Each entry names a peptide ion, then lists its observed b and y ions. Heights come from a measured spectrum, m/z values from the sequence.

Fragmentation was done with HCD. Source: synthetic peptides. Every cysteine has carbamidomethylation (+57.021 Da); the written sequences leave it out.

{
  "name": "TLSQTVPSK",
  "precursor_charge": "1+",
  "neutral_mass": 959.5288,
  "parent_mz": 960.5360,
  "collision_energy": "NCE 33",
  "mz_array": [331.198,531.277,215.139,430.266,234.145,302.171,746.404,147.113,630.346],
  "intensity_array": [100,25,16,16,12,12,9,7,7],
  "ion": ["y3","b5","b2","y4","y2","b3","y7","y1","b6"]
}

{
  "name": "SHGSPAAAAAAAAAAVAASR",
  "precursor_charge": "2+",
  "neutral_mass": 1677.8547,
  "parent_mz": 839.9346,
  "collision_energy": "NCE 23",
  "mz_array": [369.152,1310.718,225.098,1454.771,1000.553,929.516,1071.591,858.479,679.316,608.279,821.390,750.353,787.442,282.120,716.405,1142.628,404.225,892.427,645.368,1397.750,796.419,537.242,655.862,574.331,1275.644,963.464,1034.501,1105.538,262.151,1176.576,333.188,727.889,1213.665,503.294,175.119],
  "intensity_array": [100,98,67,47,42,33,31,29,29,27,26,24,21,19,17,15,15,14,14,13,13,13,11,11,9,5,5,4,4,4,3,3,3,3,3],
  "ion": ["b4","y16","b2","y18","y12","y11","y13","y10","b8","b7","b10","b9","y9","b3","y8","y14","y4","b11","y7","y17","y19^2","b6","y16^2","y6","b16","b12","b13","b14","y2","b15","y3","y18^2","y15","y5","y1"]
}

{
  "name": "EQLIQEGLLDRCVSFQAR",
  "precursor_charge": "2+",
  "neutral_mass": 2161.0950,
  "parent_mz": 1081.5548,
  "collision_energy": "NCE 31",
  "mz_array": [711.370,1023.515,371.193,1017.033,175.119,258.108,867.414,608.315,1139.594,246.156,911.483,953.004,741.378,521.283,1554.794,484.277,612.335,374.215],
  "intensity_array": [100,81,54,45,37,37,24,18,17,12,12,8,7,7,6,6,5,4],
  "ion": ["y12^2","y8","b3","y17^2","y1","b2","y7","y5","b10","y2","b8","y16^2","b6","y4","b13","b4","b5","y3"]
}

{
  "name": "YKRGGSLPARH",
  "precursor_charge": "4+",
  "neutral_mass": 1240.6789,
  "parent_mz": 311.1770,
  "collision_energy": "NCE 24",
  "mz_array": [480.268,240.638,383.215,360.212,381.716,156.077,362.877,325.174,312.178,317.514,649.342,762.426,562.310,430.243,465.761,397.717,292.166,297.180,281.658,224.637],
  "intensity_array": [100,75,44,38,28,26,20,19,11,8,4,2,2,2,1,1,1,1,1,1],
  "ion": ["y4","y4^2","y3","y10^3","b7^2","y1","b10^3","b6^2","y2","y9^3","b6","b7","b5","b8^2","b9^2","y8^2","b2","y5^2","b5^2","b3^2"]
}

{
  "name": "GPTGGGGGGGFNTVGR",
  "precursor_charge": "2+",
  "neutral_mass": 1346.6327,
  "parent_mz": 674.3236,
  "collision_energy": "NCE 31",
  "mz_array": [1092.518,1035.497,1193.566,155.081,978.475,256.129,921.454,645.813,232.140,864.432,807.411,546.299,331.209,750.389,313.151,432.257,370.172,427.194,693.368,175.119,546.763,597.286,484.215,518.252,489.741,541.237,598.258,461.230,916.391,802.348,655.279,1116.507,432.720,1173.528],
  "intensity_array": [100,62,61,60,57,46,44,41,41,36,27,19,18,18,17,16,14,10,10,9,9,8,6,4,3,3,2,2,2,2,2,1,1,1],
  "ion": ["y13","y12","y14","b2","y11","b3","y10","y15^2","y2","y9","y8","y5","y3","y7","b4","y4","b5","b6","y6","y1","y13^2","y14^2","b7","y12^2","y11^2","b8","b9","y10^2","b12","b11","b10","b14","y9^2","b15"]
}

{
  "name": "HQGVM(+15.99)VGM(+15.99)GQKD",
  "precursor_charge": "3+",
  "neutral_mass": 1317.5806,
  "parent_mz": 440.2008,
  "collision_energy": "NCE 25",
  "mz_array": [285.129,422.215,569.250,651.277,750.345,594.255,447.220,363.174,725.340,262.140,326.142,668.318,334.663,375.676,266.125,436.691,211.611,134.045,297.631,323.146,449.194,897.380,1057.455,390.198,872.375],
  "intensity_array": [100,91,86,80,43,39,29,21,16,16,12,12,11,9,8,7,7,7,6,5,5,3,3,2,1],
  "ion": ["b5^2","b4","b5","y6","y7","y5","y4","b7^2","b7","y2","y6^2","b6","b6^2","y7^2","b2","b8^2","b4^2","y1","y5^2","b3","y8^2","y8","b10","y3","b8"]
}

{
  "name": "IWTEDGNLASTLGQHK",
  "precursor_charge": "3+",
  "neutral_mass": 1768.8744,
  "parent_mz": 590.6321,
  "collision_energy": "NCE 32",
  "mz_array": [770.416,841.453,469.252,735.863,300.171,284.172,683.383,582.336,954.537,1240.628,620.818,816.352,1125.601,147.113,685.339,563.304,828.902,385.711,1068.580,412.230,929.436,401.218,421.230,477.772,1369.671,812.392,291.672,645.288,702.309,342.195,534.793],
  "intensity_array": [100,90,52,46,44,35,26,25,22,19,15,14,12,12,11,10,10,8,7,6,5,5,4,4,4,3,2,2,2,2,2],
  "ion": ["y7","y8","y4","y14^2","b2","y2","y6","y5","y9","y12","y12^2","b7","y11","y1","y13^2","y11^2","y15^2","y7^2","y10","y3","b8","b3","y8^2","y9^2","y13","b15^2","y5^2","b5","b6","y6^2","y10^2"]
}